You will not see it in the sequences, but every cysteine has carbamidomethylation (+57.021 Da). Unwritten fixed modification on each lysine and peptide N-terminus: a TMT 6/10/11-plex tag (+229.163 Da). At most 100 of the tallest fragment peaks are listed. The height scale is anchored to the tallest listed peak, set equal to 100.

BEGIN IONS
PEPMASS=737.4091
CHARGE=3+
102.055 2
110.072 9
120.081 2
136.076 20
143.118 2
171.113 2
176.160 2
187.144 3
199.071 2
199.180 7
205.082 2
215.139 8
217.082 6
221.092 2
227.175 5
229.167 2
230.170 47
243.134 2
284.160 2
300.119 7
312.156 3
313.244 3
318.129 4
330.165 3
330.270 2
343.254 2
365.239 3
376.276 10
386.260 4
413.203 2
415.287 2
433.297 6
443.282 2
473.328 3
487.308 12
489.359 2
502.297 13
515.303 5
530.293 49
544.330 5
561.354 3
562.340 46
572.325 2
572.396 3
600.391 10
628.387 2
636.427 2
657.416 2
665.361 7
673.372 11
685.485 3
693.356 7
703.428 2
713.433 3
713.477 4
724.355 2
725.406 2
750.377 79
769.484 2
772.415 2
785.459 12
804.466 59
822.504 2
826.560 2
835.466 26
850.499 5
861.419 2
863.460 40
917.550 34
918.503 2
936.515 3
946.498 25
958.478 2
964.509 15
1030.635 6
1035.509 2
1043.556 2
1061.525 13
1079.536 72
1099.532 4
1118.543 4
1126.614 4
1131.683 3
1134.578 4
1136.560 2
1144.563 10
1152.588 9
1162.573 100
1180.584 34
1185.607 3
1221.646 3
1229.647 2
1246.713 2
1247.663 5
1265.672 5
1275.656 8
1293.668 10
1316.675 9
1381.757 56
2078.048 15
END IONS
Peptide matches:
#1 YHYGLTDTLLLEKGE (0.99)
Chemical formula: C96[13C]8H162N20[15N]2O30
Calculated mass: 2209.2036 Da
Error: +0.8 ppm
Bonds covered: 11 of 14
Protein: Methyltransferase (rsmD, A0AAJ4YXD2)
Neutral mass: 2209.205 Da
Order not shown by the fragments: Y1-H2, L11-E12, G14-E15
Fragment assignments: y2 205.082 | y3 562.340 | y5 804.466 | y6 917.550 | y7 1030.635 | y8 1131.683 | y9 1246.713 | b2 530.293 | b3 693.356 | b4 750.377 | b5 863.460 | b6 964.509 | b7 1079.536 | b8 1180.584 | b9 1293.668 | y3-H2O 544.330 | y4-H2O 673.372 | b6-H2O 946.498 | b7-H2O 1061.525 | b8-H2O 1162.573 | b9-H2O 1275.656 | a1 365.239 | a2 502.297 | a3 665.361 | a5 835.466 | a6 936.515 | a8 1152.588 | a9 1265.672 | int(GL-CO) 143.118 | int(GL) 171.113 | int(LT-CO) 187.144 | int(TD-H2O) 199.071 | int(LL-CO) 199.180 | int(LT) 215.139 | int(TD) 217.082 | int(YG) 221.092 | int(LL) 227.175 | int(LE) 243.134 | int(TDT-H2O) 300.119 | int(LTD-H2O) 312.156 | int(TDT) 318.129 | int(LTD) 330.165 | int(KG) 415.287 | int(EK) 487.308 | int(LEK) 600.391 | int(LEKG) 657.416 | int(LLEK) 713.477 | imm. E 102.055 | imm. H 110.072 | imm. Y 136.076 | whole tag 230.170

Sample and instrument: The sample derives from Staphylococcus aureus. Two-dimensional thermal proteome profiling (temperature and ticagrelor concentration) was used to find proteins whose stability or abundance changes when Staphylococcus aureus lysate or live cells are exposed to the antiplatelet drug ticagrelor. This was part of a study of drug combinations in Gram-positive bacteria, where ticagrelor synergised with cationic antibiotics. Experimental condition: tmt mix: ticagrelor doses and temperatures (2D thermal proteome profiling). Protease used: trypsin. Run on Q Exactive.